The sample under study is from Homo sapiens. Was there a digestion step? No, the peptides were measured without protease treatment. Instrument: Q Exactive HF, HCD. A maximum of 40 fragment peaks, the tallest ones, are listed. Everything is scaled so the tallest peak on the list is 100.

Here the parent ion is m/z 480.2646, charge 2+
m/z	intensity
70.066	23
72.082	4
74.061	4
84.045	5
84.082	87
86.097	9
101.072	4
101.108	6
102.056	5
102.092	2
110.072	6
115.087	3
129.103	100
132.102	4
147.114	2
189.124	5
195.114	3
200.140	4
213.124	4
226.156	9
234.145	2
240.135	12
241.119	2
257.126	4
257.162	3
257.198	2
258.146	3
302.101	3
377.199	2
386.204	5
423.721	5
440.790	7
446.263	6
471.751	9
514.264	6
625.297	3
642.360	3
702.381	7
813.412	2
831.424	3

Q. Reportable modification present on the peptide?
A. No modification to report.

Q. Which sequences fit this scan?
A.
- KEGAQKEGL: near certain, 99%

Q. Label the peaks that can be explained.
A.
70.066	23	n/a
72.082	4	n/a
74.061	4	n/a
84.045	5	imm E-H2O
84.082	87	imm K-NH3
86.097	9	imm L/I
101.072	4	imm Q
101.108	6	a1
102.056	5	imm E
102.092	2	n/a
110.072	6	n/a
115.087	3	n/a
129.103	100	n/a
132.102	4	y1
147.114	2	n/a
189.124	5	y2
195.114	3	n/a
200.140	4	n/a
213.124	4	n/a
226.156	9	n/a
234.145	2	n/a
240.135	12	b2-H2O
241.119	2	b2-NH3
257.126	4	internal GAQ
257.162	3	n/a
257.198	2	n/a
258.146	3	b2
302.101	3	n/a
377.199	2	b7-H2O++
386.204	5	b4
423.721	5	n/a
440.790	7	n/a
446.263	6	y4
471.751	9	precursor-NH3++
514.264	6	b5
625.297	3	n/a
642.360	3	b6
702.381	7	y7
813.412	2	y8-H2O
831.424	3	y8

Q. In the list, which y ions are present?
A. y1, y2, y4, y7 and y8.